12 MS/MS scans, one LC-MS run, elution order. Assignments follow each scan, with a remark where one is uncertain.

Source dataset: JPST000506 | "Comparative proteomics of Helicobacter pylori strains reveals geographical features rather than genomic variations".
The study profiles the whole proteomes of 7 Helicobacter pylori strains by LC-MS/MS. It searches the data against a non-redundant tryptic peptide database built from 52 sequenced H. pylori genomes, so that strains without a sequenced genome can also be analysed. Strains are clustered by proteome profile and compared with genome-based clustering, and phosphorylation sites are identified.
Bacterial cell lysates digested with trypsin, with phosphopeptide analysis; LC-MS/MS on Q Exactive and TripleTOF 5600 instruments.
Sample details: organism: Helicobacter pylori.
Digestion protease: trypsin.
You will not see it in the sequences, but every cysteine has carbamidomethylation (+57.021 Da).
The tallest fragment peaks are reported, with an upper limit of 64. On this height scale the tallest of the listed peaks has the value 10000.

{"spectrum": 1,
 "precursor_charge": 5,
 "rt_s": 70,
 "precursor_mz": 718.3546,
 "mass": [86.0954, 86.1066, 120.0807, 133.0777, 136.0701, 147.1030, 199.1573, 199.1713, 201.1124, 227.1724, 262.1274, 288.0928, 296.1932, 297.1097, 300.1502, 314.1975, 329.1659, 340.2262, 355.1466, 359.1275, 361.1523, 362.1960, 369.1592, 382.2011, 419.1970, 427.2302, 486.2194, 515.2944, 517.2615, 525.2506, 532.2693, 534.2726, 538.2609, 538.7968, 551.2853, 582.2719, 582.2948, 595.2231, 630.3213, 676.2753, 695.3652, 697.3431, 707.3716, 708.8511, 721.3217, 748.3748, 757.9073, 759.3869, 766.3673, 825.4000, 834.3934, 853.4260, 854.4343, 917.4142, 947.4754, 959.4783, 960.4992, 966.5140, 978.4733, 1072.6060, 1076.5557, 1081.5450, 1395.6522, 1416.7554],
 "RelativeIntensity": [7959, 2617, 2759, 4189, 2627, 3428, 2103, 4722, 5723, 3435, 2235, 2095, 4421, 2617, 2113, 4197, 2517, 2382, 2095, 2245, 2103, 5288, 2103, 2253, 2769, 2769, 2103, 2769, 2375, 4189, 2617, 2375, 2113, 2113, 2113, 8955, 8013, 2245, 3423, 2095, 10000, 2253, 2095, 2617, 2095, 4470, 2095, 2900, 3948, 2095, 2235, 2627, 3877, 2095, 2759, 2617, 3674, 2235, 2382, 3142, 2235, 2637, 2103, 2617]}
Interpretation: IISMSPPSSGGTHLIQILNVM[Oxidation]ENADLSALGYGASK
How sure: good, 85%
Elemental formula: C155H255N41O52S2
Calculated monoisotopic mass: 3586.8011 Da
Order not shown by the fragments: M4-S5, P6-M21, E22-A24, S27-A28, G32-K35
Marked peaks: {"695.37": "y7", "582.29": "y6", "86.10": "imm. L/I", "362.20": "y4", "199.17": "a2", "748.37": "y8-H2O", "296.19": "b3-H2O", "314.20": "b3", "525.25": "y5", "227.17": "b2", "427.23": "y9++", "1081.55": "y11", "853.43": "y9", "532.27": "b5", "966.51": "y10", "300.15": "ADL internal", "361.15": "NVM[Oxidation] internal", "1395.65": "y14"}

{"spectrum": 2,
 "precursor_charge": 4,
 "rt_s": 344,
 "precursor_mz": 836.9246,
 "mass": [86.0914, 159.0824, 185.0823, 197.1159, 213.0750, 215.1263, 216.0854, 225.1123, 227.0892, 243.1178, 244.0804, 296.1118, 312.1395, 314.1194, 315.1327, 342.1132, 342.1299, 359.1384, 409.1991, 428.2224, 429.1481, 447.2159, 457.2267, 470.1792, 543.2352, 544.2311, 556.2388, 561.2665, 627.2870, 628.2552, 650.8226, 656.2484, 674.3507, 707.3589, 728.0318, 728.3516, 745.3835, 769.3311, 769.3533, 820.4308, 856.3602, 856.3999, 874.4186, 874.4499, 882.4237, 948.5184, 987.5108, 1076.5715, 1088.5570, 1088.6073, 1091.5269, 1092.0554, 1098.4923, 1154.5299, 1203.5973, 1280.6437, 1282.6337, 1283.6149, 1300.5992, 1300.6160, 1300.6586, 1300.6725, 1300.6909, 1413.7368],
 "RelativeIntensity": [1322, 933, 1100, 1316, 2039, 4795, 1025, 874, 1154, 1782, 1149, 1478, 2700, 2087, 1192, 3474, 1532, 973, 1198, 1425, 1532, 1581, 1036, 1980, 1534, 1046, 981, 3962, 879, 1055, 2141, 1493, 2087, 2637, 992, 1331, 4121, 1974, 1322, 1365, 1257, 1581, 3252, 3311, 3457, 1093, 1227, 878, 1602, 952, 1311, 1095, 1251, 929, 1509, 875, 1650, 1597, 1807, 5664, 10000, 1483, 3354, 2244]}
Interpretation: unknown

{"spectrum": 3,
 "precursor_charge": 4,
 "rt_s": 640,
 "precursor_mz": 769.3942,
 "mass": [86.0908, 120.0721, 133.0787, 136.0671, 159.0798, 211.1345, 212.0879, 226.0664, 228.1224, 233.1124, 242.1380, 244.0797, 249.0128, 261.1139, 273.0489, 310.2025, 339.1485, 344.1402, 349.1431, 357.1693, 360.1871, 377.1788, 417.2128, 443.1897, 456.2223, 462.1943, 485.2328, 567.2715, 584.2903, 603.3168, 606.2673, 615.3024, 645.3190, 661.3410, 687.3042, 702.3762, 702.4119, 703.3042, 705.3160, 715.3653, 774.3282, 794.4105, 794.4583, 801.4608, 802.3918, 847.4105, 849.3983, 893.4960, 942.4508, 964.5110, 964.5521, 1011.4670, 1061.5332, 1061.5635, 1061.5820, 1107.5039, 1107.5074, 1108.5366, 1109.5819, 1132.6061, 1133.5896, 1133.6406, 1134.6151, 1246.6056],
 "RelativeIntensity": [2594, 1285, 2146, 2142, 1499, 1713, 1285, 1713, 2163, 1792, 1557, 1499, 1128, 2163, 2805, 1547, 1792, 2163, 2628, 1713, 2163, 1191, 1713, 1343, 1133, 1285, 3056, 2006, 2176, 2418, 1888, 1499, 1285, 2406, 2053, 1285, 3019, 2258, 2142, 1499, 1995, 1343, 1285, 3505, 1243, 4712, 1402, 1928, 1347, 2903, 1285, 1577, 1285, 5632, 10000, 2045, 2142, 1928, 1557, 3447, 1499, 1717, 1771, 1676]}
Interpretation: GALNEVPIVYNQTSTQNIAPYVVDEVLK
How sure: good, 90%
Elemental formula: C138H220N34O45
Calculated monoisotopic mass: 3073.5972 Da
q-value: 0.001
Order not shown by the fragments: G1-L3, N4-E5, P7-I8, Y10-I18, D24-K28
Marked peaks: {"1061.58": "y9", "801.46": "y7", "1132.61": "y10", "485.23": "b5", "702.41": "y6", "603.32": "y5", "584.29": "b6", "344.14": "VDE internal", "360.19": "PYV internal", "567.27": "b6-NH3", "893.50": "b9", "357.17": "LNE internal", "242.14": "b3", "715.37": "PIVYNQ internal", "794.46": "b8", "964.55": "y8", "377.18": "VYN internal"}

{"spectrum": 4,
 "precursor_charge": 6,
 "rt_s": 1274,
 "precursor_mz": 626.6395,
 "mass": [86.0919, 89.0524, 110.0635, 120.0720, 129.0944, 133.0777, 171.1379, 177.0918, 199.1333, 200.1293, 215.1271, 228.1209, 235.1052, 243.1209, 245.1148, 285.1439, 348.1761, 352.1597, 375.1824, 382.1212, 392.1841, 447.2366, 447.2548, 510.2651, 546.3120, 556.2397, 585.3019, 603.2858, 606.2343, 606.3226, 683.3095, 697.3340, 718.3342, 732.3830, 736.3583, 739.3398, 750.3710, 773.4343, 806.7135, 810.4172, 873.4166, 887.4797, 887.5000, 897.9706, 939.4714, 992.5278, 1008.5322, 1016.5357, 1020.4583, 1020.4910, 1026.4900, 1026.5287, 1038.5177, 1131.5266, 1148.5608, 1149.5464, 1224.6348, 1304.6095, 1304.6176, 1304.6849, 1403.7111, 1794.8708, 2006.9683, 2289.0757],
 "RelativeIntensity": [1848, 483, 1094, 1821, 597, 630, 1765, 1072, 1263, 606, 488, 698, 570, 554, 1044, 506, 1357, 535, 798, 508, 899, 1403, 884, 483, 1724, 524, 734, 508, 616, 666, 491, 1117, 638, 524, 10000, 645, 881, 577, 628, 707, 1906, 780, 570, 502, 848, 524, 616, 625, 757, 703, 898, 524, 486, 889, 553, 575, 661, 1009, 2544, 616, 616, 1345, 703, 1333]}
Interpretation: VVGFGSNHLIEAIELEDHPFFVGVQFHPEFTSR
How sure: good, 90%
Elemental formula: C175H252N44O49
Calculated monoisotopic mass: 3753.8580 Da
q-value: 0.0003
Taxon: Helicobacter pylori
Order not shown by the fragments: V1-A12, L15-H18, P19-F21, G23-V24, P28-E29, T31-R33
Marked peaks: {"736.36": "y6", "1304.62": "y11", "873.42": "y7", "447.24": "b9-H2O++", "1794.87": "y15", "2289.08": "y19", "245.11": "y2-NH3", "1131.53": "b30+++", "939.47": "prec++++", "1020.49": "y8", "1224.63": "b12", "718.33": "y6-H2O", "806.71": "y20+++", "1403.71": "y12", "1149.55": "y9 isotope", "1148.56": "y9", "897.97": "y15++", "510.27": "y4"}

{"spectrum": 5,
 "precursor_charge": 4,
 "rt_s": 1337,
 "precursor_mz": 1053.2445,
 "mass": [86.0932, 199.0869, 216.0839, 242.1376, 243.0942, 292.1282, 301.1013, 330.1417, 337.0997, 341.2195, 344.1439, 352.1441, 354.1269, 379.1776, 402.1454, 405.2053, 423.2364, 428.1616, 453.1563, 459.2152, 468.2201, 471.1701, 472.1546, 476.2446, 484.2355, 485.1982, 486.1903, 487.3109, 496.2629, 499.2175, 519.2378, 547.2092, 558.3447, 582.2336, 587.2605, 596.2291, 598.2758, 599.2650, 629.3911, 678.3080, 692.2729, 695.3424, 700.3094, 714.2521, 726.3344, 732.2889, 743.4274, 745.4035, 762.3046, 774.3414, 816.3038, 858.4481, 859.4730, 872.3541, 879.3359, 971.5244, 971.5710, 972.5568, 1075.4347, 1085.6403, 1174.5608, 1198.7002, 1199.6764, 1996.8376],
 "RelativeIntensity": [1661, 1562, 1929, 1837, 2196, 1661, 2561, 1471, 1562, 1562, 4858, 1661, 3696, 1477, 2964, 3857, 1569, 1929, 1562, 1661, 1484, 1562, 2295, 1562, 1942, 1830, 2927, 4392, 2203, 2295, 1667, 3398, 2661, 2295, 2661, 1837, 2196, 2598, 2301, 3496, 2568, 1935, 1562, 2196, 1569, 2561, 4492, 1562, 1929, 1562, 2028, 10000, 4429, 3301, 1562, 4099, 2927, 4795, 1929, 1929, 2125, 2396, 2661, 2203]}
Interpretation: unknown

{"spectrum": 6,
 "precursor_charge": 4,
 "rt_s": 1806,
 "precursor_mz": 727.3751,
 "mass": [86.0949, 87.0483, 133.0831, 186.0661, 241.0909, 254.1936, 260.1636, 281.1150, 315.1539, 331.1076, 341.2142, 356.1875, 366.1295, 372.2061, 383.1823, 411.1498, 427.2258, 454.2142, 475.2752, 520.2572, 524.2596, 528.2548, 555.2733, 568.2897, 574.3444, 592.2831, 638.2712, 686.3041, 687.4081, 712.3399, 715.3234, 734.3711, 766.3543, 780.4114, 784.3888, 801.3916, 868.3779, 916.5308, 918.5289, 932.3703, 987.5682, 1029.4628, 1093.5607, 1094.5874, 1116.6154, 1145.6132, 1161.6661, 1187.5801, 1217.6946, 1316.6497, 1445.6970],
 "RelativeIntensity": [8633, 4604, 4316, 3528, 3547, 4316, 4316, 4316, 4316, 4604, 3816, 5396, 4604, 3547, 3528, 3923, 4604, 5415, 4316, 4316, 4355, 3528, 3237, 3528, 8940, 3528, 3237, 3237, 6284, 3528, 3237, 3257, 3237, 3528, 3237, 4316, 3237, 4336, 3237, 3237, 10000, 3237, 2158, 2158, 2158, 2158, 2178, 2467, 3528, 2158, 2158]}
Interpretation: no reliable match

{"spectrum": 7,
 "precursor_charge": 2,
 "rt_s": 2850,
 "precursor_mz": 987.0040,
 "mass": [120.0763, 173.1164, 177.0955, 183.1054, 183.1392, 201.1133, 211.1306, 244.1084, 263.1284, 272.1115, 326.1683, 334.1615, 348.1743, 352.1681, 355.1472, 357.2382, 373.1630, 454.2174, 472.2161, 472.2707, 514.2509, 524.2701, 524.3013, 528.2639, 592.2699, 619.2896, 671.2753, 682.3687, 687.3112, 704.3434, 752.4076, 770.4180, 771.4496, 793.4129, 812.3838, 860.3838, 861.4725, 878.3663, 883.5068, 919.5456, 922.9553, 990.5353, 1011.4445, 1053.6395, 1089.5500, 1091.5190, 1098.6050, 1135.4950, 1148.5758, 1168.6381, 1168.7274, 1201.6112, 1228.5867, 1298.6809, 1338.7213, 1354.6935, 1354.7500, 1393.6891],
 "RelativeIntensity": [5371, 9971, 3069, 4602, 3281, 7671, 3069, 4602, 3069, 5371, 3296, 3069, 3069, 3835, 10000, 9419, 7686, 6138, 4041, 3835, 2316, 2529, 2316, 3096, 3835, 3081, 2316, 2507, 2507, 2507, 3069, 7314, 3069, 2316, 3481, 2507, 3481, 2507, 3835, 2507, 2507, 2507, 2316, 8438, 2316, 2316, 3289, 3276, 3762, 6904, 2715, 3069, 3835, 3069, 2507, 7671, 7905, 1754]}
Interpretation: unknown

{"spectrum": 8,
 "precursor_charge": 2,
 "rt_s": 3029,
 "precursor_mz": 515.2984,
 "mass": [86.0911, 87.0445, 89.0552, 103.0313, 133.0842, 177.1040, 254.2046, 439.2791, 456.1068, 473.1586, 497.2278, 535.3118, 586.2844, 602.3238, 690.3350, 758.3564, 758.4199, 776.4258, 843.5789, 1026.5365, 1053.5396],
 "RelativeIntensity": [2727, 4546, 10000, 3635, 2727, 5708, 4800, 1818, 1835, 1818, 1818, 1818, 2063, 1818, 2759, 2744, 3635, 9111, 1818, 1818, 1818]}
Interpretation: no reliable match

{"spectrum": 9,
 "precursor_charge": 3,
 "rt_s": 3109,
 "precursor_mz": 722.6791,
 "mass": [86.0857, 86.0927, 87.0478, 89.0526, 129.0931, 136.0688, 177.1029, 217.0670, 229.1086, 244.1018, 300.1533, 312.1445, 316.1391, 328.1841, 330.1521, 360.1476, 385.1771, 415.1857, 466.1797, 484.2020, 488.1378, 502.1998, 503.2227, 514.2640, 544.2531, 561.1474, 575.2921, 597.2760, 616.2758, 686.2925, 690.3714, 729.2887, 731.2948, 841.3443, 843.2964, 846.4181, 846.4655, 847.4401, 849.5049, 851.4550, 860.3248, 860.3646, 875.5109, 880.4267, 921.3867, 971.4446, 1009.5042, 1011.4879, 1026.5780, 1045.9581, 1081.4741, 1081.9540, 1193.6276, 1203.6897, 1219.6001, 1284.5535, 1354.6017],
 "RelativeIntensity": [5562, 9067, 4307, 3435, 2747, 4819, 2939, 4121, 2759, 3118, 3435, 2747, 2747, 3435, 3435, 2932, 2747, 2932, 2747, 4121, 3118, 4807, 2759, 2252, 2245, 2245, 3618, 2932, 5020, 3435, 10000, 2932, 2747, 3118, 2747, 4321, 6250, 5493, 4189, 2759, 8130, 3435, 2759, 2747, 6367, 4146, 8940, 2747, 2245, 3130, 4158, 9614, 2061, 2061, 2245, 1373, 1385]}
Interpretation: LWDSDNEIALYGVLDSLDK
How sure: good, 90%
Elemental formula: C97H148N22O34
Calculated monoisotopic mass: 2165.0528 Da
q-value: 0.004
Order not shown by the fragments: L1-D3, S4-N6, A9-L10, G12-V13, L14-K19
Marked peaks: {"690.37": "y6", "86.09": "imm. L/I", "1009.50": "y9", "860.32": "b7", "846.47": "y8", "484.20": "b4-H2O", "328.18": "VLD internal", "415.19": "b3", "731.29": "b6", "843.30": "b7-NH3", "1193.63": "y11"}

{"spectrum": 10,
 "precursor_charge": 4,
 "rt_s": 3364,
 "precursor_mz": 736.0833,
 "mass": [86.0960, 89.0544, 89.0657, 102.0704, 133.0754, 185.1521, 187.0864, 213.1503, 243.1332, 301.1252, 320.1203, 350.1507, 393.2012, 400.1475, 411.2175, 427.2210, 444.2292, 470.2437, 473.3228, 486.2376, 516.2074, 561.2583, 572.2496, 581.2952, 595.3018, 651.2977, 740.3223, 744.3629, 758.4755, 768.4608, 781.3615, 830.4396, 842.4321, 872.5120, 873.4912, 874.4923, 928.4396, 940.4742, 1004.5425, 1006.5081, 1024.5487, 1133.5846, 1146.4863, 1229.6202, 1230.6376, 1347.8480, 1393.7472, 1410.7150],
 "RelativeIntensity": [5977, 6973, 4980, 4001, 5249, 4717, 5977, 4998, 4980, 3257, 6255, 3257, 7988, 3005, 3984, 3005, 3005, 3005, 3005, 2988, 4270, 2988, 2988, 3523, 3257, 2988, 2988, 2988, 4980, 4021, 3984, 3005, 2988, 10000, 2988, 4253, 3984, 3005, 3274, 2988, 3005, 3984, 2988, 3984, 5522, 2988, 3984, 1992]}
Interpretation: no confident match

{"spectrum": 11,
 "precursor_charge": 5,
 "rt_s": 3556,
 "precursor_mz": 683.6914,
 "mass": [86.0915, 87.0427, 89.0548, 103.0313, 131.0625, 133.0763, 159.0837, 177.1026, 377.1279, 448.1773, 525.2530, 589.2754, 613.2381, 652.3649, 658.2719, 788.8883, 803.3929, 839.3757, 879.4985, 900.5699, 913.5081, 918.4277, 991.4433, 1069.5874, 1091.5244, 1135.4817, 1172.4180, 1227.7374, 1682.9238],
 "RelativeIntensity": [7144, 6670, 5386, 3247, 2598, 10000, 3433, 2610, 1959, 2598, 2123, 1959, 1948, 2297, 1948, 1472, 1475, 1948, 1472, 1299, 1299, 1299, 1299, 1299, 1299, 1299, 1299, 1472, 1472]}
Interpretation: unidentified

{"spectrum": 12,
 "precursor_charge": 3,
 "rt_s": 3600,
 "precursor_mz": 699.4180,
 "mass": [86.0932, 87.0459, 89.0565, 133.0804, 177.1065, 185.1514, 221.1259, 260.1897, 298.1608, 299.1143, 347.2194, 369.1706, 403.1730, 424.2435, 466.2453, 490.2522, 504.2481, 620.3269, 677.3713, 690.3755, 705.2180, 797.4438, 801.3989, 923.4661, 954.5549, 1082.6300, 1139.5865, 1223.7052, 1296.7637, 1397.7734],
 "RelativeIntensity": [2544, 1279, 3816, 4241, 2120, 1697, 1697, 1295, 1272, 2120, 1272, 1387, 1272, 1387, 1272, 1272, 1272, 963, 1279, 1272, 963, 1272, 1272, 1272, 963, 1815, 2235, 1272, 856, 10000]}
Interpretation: unknown